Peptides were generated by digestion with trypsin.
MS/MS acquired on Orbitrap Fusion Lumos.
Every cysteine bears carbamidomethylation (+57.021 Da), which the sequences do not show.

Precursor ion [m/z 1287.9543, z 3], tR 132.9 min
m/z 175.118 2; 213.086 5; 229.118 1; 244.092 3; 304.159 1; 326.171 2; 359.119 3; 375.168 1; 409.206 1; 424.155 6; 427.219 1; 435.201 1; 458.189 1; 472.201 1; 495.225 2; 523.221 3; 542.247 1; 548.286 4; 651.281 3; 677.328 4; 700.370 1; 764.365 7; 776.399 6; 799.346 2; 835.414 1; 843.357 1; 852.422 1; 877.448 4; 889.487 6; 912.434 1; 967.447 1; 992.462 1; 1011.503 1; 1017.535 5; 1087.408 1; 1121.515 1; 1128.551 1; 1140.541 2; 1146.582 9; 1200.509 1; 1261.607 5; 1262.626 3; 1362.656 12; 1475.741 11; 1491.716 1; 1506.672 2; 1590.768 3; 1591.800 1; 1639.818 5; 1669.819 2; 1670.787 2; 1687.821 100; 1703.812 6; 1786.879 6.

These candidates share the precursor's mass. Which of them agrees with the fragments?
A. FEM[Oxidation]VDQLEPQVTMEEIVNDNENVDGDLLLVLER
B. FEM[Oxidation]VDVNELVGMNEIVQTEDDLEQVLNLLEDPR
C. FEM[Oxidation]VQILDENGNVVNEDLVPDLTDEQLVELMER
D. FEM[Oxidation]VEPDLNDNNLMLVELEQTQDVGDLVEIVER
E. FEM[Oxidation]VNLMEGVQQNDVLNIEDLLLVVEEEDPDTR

Choice C (FEM[Oxidation]VQILDENGNVVNEDLVPDLTDEQLVELMER).

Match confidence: almost certain, 99%
Matched peaks:
1687.821,y14+
1362.656,y11+
1475.741,y12+
1146.582,y9+
764.365,b6+
1786.879,y15+
776.399,y6+
889.487,y7+
424.155,b3+
1017.535,y8+
213.086,int. PD
1261.607,y10+
677.328,y5+
877.448,b7+
548.286,y4+
359.119,int. DEN
244.092,int. EN
523.221,b4+
651.281,b5+
1590.768,y13+
326.171,int. PDL
175.118,y1+
1669.819,y14-H2O+
1670.787,y14-NH3+
495.225,a4+
542.247,int. PDLTD
700.370,b6-CH4SO+
375.168,int. M[Oxidation]VQ
1121.515,b9+
458.189,int. VNED
427.219,int. PDLT
435.201,y3+
472.201,int. LDEN
229.118,int. LD
835.414,y14-H2O++
304.159,y2+